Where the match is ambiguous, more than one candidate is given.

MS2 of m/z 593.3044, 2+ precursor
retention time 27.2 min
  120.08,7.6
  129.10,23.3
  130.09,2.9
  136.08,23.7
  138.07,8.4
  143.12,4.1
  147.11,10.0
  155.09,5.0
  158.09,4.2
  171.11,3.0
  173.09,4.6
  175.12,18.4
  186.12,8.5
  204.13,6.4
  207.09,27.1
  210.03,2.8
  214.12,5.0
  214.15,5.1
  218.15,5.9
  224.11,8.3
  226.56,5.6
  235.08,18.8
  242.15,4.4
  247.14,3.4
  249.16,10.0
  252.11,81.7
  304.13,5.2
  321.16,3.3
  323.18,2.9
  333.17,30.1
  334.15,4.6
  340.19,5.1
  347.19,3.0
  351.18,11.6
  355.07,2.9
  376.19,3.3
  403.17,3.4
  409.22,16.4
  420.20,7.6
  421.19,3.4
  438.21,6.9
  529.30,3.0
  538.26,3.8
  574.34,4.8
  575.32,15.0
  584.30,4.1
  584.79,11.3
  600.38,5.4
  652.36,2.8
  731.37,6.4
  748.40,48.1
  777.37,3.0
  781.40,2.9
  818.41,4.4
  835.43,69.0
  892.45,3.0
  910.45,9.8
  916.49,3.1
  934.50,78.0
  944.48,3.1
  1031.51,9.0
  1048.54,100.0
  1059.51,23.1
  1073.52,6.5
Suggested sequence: HNVSPIEAYR - high
Mods: none
Elemental formula: C52H80N16O16
Calculated mass: 1184.5938 Da
Matched intensity: 71%
Cleavages seen: 7 of 9
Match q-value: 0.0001
Organism: Fervidobacterium pennivorans
Precursor neutral mass: 1184.594 Da
Stretches of unproven order: P5-I6, A8-Y9
Peak identities:
  120.08,7.6 [?]
  129.10,23.3 [?]
  130.09,2.9 [?]
  136.08,23.7 [immonium Y]
  138.07,8.4 [?]
  143.12,4.1 [?]
  147.11,10.0 [?]
  155.09,5.0 [?]
  158.09,4.2 [y1-NH3]
  171.11,3.0 [?]
  173.09,4.6 [?]
  175.12,18.4 [y1]
  186.12,8.5 [int. NV-CO]
  204.13,6.4 [?]
  207.09,27.1 [?]
  210.03,2.8 [?]
  214.12,5.0 [int. NV]
  214.15,5.1 [?]
  218.15,5.9 [?]
  224.11,8.3 [a2]
  226.56,5.6 [?]
  235.08,18.8 [b2-NH3]
  242.15,4.4 [?]
  247.14,3.4 [?]
  249.16,10.0 [?]
  252.11,81.7 [b2]
  304.13,5.2 [?]
  321.16,3.3 [y2-NH3]
  323.18,2.9 [a3]
  333.17,30.1 [b3-H2O]
  334.15,4.6 [b3-NH3]
  340.19,5.1 [int. PIE]
  347.19,3.0 [?]
  351.18,11.6 [b3]
  355.07,2.9 [?]
  376.19,3.3 [?]
  403.17,3.4 [?]
  409.22,16.4 [y3]
  420.20,7.6 [b4-H2O]
  421.19,3.4 [?]
  438.21,6.9 [b4]
  529.30,3.0 [?]
  538.26,3.8 [y4]
  574.34,4.8 [?]
  575.32,15.0 [?]
  584.30,4.1 [prec-H2O(2+)]
  584.79,11.3 [prec-NH3(2+)]
  600.38,5.4 [?]
  652.36,2.8 [?]
  731.37,6.4 [y6-NH3]
  748.40,48.1 [y6]
  777.37,3.0 [?]
  781.40,2.9 [?]
  818.41,4.4 [y7-NH3]
  835.43,69.0 [y7]
  892.45,3.0 [?]
  910.45,9.8 [?]
  916.49,3.1 [y8-H2O]
  934.50,78.0 [y8]
  944.48,3.1 [?]
  1031.51,9.0 [y9-NH3]
  1048.54,100.0 [y9]
  1059.51,23.1 [?]
  1073.52,6.5 [?]

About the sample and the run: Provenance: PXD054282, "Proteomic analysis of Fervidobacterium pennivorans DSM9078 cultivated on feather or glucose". Origin (species): Fervidobacterium pennivorans DSM 9078. Recorded for this sample: strain: DSM 9078; genome: CP003260. Enzyme used for proteolysis: trypsin. Instrument of acquisition: Orbitrap Exploris 480.